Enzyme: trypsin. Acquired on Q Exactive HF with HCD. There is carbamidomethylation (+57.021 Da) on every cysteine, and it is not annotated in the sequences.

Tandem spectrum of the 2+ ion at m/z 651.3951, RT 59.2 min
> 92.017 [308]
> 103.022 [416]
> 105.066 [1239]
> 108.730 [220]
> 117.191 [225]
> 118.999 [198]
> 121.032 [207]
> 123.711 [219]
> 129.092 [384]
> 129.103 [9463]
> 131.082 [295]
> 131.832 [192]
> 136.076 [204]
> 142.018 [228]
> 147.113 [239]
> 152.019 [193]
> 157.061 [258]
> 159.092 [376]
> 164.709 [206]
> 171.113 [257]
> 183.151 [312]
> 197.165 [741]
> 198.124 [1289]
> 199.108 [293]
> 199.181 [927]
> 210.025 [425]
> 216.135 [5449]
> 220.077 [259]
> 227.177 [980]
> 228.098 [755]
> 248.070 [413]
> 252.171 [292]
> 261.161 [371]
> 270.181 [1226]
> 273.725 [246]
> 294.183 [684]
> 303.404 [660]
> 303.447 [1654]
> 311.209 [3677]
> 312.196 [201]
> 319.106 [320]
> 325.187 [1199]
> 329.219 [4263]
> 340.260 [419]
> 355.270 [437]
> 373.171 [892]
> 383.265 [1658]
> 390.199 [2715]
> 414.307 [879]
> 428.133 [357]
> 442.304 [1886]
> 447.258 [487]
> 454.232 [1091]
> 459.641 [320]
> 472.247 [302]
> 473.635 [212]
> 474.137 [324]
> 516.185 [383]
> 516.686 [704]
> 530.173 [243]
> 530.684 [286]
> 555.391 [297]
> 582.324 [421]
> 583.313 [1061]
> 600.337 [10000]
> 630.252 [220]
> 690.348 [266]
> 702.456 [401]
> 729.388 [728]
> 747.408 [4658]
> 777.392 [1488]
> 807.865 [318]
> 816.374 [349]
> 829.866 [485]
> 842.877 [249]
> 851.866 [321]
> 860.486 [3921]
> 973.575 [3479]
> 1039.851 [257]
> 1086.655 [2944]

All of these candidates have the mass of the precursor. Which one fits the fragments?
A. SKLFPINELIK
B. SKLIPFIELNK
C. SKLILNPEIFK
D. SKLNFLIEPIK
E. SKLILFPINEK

SKLILFPINEK, option E.

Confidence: 99%
Identified fragments:
* 129.10 = y1-H2O
* 147.11 = y1
* 198.12 = b2-H2O
* 199.11 = b2-NH3
* 199.18 = int. LI-CO
* 216.14 = b2
* 227.18 = int. LI
* 261.16 = int. LF
* 311.21 = b3-H2O
* 312.20 = b3-NH3
* 325.19 = int. PIN
* 329.22 = b3
* 340.26 = int. LIL
* 355.27 = int. KLI
* 373.17 = y3-NH3
* 390.20 = y3
* 414.31 = a4
* 442.30 = b4
* 454.23 = int. PINE
* 555.39 = b5
* 582.32 = y5-H2O
* 583.31 = y5-NH3
* 600.34 = y5
* 702.46 = b6
* 729.39 = y6-H2O
* 747.41 = y6
* 860.49 = y7
* 973.58 = y8
* 1086.66 = y9